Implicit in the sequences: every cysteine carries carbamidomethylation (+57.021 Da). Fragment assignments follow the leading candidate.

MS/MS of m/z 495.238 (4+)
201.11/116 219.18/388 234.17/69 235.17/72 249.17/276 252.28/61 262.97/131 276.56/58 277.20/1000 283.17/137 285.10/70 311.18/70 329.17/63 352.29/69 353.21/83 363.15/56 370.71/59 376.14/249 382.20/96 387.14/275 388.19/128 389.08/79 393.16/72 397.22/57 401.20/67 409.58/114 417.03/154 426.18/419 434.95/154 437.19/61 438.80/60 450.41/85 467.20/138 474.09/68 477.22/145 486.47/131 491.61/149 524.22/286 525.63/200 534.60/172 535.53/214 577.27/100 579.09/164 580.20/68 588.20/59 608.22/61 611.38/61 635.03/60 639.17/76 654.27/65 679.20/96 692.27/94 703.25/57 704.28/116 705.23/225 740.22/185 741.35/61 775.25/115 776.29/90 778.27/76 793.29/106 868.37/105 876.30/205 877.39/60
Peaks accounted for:
- 387.14: y3
- 524.22: y4
- 639.17: y5
- 740.22: y6
- 370.71: y6++
- 868.37: y7
- 434.95: y7++
- 491.61: y8++
- 534.60: y9++
- 635.03: y11++
- 579.09: b5-H2O
- 692.27: b6-H2O
- 793.29: b7-H2O
- 741.35: y6 isotope
Ranking: {"ESENHLTVSLQTDHPDR": "99%"}
Calculated monoisotopic mass: 1976.9188 Da
Matched intensity: 22%
From protein: Sporulation initiation phosphotransferase B (spo0B, P06535)
Protein positions: 128-144
Species: Bacillus subtilis
Residues whose order the peaks leave open: E1-L6, T7-V8, P15-R17

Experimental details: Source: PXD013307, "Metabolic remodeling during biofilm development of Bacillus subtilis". Sample: Bacillus subtilis subsp. subtilis NCIB 3610 = ATCC 6051 = DSM 10. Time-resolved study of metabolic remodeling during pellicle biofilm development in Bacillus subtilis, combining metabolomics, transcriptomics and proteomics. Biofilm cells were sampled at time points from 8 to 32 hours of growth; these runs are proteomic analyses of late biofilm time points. Experimental condition: strain: NCIB 3610; material: pellicle biofilm cells; time: 28 h. Digestion of the proteins employed trypsin. Fragmentation type: HCD. The fragment scans are low resolution (about ±0.5 m/z).